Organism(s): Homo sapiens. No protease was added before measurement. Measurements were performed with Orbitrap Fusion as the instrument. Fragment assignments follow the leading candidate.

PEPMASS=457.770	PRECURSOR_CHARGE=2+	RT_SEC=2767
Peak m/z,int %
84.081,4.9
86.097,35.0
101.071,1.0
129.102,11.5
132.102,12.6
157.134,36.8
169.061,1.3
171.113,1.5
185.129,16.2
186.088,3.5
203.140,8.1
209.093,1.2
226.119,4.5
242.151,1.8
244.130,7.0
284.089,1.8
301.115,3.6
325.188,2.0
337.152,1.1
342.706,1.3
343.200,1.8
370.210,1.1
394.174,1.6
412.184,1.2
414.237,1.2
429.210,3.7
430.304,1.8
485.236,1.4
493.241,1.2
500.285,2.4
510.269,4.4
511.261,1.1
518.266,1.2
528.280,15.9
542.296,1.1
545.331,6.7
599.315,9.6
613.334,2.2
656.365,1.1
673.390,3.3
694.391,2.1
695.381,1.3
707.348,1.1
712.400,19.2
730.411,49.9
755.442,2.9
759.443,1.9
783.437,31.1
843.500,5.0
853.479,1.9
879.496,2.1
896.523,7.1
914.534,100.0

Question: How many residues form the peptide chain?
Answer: Its length is 9 residues.

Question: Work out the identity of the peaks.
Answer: 132.10 is y1; 203.14 is y2; 430.30 is y4; 545.33 is y5; 673.39 is y6; 730.41 is y7; 843.50 is y8; 185.13 is b2; 242.15 is b3; 370.21 is b4; 485.24 is b5; 613.33 is b6; 712.40 is b7; 783.44 is b8; 656.37 is y6-NH3; 694.39 is b7-H2O; 157.13 is a2; 755.44 is a8; 914.53 is prec; 171.11 is internal LG; 186.09 is internal GQ; 244.13 is internal DK; 301.12 is internal GQD; 343.20 is internal DKV; 414.24 is internal DKVA; 429.21 is internal GQDK; 84.08 is imm. K-NH3; 86.10 is imm. L/I; 101.07 is imm. Q

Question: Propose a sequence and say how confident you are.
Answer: ALGQDKVAL - 99%

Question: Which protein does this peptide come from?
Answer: Centrosomal protein of 97 kDa (CEP97, Q8IW35), residues 547 to 555.